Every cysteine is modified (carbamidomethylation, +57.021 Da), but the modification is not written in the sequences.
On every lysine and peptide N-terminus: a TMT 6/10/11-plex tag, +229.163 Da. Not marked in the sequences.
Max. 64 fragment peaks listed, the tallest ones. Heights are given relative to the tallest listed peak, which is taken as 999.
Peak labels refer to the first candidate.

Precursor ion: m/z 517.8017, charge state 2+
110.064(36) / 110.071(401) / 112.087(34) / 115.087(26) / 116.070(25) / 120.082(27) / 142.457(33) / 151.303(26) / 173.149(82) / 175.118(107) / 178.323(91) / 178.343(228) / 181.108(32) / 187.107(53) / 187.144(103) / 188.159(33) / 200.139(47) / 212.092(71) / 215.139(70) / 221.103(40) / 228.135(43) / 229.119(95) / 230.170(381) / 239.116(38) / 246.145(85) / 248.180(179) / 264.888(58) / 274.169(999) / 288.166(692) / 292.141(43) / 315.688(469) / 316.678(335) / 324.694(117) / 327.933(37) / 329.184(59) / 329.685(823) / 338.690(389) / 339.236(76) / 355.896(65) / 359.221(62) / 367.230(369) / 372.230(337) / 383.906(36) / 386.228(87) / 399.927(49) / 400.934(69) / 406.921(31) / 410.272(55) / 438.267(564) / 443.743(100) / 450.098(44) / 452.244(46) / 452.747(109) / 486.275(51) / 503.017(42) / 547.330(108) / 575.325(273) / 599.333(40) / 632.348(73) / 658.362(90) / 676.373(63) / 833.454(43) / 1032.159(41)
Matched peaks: 246.145 [y2 +NL], 367.230 [b1 +H], 438.267 [b2 +A], 575.325 [b3 +H], 676.373 [b4 +T], 338.690 [b4 2+], 228.135 [y2-H2O], 229.119 [y2-NH3], 658.362 [b4-H2O], 329.685 [b4-H2O 2+], 386.228 [b5-H2O 2+], 443.743 [b6-NH3 2+], 339.236 [a1], 410.272 [a2], 547.330 [a3], 329.184 [int(TIN)], 110.071 [H immonium], 230.170 [tag ion]
Best match: HAHTINL (90%)
Modifications: only the fixed ones
Formula: C43[13C]4H76N13[15N]O12
Precursor error: +1.6 ppm
Intensity explained: 44%
Backbone bonds with an ion: 5 of 6
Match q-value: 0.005
Neutral mass: 1033.589 Da
Residues the ladder does not order: N6-L7

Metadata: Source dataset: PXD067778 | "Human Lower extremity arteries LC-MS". organism=Homo sapiens. Recorded for this sample: material: lower extremity artery. The digesting enzyme was trypsin. Which instrument and fragmentation? TripleTOF 5600 and HCD.